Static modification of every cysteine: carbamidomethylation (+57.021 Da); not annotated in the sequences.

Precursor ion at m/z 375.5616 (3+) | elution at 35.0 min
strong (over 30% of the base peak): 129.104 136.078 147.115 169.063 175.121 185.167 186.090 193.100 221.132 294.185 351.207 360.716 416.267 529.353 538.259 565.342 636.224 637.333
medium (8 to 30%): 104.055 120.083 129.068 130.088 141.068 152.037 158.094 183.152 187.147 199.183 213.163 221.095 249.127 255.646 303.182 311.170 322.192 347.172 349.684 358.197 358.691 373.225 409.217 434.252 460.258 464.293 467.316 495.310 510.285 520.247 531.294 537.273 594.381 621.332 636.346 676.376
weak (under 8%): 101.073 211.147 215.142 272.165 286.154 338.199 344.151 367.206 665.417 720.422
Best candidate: QRPIVALGDR
Confidence: very likely
Close rivals: none in contention
Elemental formula: C48H85N17O14 | Mass error: +14.9 ppm | Cleavages seen: 5 of 9 | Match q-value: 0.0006 | Protein's organism: Carnobacterium maltaromaticum | Measured neutral mass: 1123.663 Da | Cleavage: one end was not made by the enzyme
Interpreted peaks: 175.12 y1, 347.17 y3, 495.31 b4, 531.29 y5, 460.26 y4, 594.38 b5, 158.09 y1-NH3, 467.32 a4, 665.42 b6, 101.07 a1

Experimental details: Sample details: material: bacterial cells; medium: meat simulation medium; time: exponential growth phase. Enzyme used for proteolysis: trypsin. Data were collected with HCD fragmentation on Q Exactive HF-X.